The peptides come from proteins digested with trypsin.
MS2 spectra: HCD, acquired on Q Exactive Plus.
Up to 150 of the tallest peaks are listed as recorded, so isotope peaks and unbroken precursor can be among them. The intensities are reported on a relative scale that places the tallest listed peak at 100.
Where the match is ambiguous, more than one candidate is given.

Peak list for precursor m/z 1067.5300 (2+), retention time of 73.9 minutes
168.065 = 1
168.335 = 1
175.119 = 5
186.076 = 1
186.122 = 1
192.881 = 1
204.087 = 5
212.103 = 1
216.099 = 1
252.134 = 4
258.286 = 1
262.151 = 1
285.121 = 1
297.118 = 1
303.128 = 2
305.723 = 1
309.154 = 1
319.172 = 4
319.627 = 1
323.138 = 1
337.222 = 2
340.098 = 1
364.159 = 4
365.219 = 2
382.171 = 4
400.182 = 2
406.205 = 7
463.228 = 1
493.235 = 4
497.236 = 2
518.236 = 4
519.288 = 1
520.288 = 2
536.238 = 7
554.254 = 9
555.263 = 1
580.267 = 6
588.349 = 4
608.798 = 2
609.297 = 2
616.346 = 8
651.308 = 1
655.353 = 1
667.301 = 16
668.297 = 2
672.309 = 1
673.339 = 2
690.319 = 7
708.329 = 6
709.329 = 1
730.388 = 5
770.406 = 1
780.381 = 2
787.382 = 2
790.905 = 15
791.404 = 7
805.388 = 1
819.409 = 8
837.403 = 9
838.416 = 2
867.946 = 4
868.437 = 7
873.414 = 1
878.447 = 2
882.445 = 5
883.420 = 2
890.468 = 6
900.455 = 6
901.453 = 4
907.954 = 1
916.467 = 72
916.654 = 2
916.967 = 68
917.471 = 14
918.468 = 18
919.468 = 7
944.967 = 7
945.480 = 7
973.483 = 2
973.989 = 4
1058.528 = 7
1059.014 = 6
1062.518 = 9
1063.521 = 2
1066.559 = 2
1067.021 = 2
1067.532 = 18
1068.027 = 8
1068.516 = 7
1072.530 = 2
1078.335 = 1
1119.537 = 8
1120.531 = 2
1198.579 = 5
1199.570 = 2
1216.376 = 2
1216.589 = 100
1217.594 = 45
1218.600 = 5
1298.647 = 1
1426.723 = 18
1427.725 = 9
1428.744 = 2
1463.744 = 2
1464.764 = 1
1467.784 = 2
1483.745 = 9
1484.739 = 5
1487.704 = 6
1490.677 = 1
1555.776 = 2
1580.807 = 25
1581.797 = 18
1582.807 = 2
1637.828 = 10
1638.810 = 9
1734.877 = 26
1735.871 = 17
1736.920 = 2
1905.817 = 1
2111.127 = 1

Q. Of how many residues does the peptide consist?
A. Residues: 24.

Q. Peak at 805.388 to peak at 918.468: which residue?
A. Gap of 113.080 observed, consistent with residue mass 113.084 for leucine or isoleucine (L/I).

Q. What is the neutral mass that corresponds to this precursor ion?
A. 2133.045 Da, the result of (m/z minus 1.00728) times 2.

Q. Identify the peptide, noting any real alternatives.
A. STGGPPGPGPLPGPQGLSSSSGSR (almost certain)

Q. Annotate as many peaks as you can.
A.
175.119 y1
262.151 y2
319.172 y3
406.205 y4
493.235 y5
580.267 y6
667.301 y7
780.381 y8
837.403 y9
1062.518 y11
1119.537 y12
1216.589 y13
608.798 y13++
1426.723 y15
1483.745 y16
1580.807 y17
790.905 y17++
1637.828 y18
819.409 y18++
1734.877 y19
867.946 y19++
916.467 y20++
944.967 y21++
973.483 y22++
303.128 b4
400.182 b5
497.236 b6
554.254 b7
651.308 b8
708.329 b9
805.388 b10
918.468 b11
1072.530 b13
1198.579 y13-H2O
907.954 y20-NH3++
285.121 b4-H2O
382.171 b5-H2O
536.238 b7-H2O
690.319 b9-H2O
787.382 b10-H2O
900.455 b11-H2O
890.468 a11
1058.528 p-H2O++
1059.014 p-NH3++
1067.532 p++
212.103 int(GGP)
216.099 int(TGG)
252.134 int(GPP)
309.154 int(GGPP)
365.219 int(PGPL)
519.288 int(PGPGPL)
555.263 b7 isotope
609.297 y13++ isotope
709.329 b9 isotope
791.404 y17++ isotope
901.453 b11-H2O isotope
916.967 y20++ isotope
917.471 y20++ 2nd isotope
919.468 b11 isotope
973.989 y22++ isotope
1063.521 y11 isotope
1068.027 p++ isotope
1120.531 y12 isotope
1217.594 y13 isotope
1218.600 y13 2nd isotope
1427.725 y15 isotope
1484.739 y16 isotope
1735.871 y19 isotope